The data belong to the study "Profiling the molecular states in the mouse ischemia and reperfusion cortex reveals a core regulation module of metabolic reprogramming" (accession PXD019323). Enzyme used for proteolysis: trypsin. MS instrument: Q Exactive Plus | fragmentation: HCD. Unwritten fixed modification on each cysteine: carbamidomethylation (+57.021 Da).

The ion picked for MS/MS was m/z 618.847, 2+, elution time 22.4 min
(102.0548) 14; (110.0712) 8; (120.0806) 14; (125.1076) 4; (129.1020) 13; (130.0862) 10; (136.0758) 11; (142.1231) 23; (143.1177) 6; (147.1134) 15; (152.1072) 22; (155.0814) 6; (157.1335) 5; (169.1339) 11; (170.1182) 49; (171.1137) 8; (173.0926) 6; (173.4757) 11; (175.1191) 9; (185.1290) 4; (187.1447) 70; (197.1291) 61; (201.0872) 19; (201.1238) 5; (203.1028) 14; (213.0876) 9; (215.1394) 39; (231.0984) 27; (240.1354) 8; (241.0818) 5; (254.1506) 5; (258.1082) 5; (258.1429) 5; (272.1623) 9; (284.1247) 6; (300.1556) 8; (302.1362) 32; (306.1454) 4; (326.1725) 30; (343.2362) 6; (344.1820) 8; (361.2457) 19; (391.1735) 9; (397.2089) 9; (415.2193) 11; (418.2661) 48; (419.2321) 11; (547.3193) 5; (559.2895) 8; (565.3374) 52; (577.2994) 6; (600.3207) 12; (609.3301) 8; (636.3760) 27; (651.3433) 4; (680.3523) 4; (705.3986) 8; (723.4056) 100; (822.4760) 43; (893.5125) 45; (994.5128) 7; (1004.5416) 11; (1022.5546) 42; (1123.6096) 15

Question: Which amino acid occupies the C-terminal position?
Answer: K = lysine.

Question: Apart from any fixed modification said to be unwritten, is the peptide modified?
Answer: Yes, list hydroxyisobutyrylation on K10.

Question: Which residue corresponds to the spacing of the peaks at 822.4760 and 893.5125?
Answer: Measured gap 71.0365 versus residue mass 71.0371: a match to alanine (A).

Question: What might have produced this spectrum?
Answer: LTEAVSAFGK[+86.0368]K
Match probability: 90%

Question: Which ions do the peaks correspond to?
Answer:
102.0548 imm(E)
120.0806 imm(F)
129.1020 y1-H2O
130.0862 y1-NH3
143.1177 AV-CO internal
147.1134 y1
171.1137 AV internal
173.0926 EA-CO internal
187.1447 a2
197.1291 b2-H2O
201.0872 EA internal
203.1028 TE-CO internal
213.0876 TE-H2O internal
215.1394 b2
231.0984 TE internal
272.1623 GK[+86.0368] internal
284.1247 TEA-H2O internal
300.1556 EAV internal
302.1362 TEA internal
306.1454 SAF internal
326.1725 b3-H2O
343.2362 y2-H2O
344.1820 b3
361.2457 y2
397.2089 b4-H2O
415.2193 b4
418.2661 y3
419.2321 FGK[+86.0368] internal
565.3374 y4
636.3760 y5
705.3986 y6-H2O
723.4056 y6
822.4760 y7
893.5125 y8
1004.5416 y9-H2O
1022.5546 y9
1123.6096 y10

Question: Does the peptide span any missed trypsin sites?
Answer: It has none.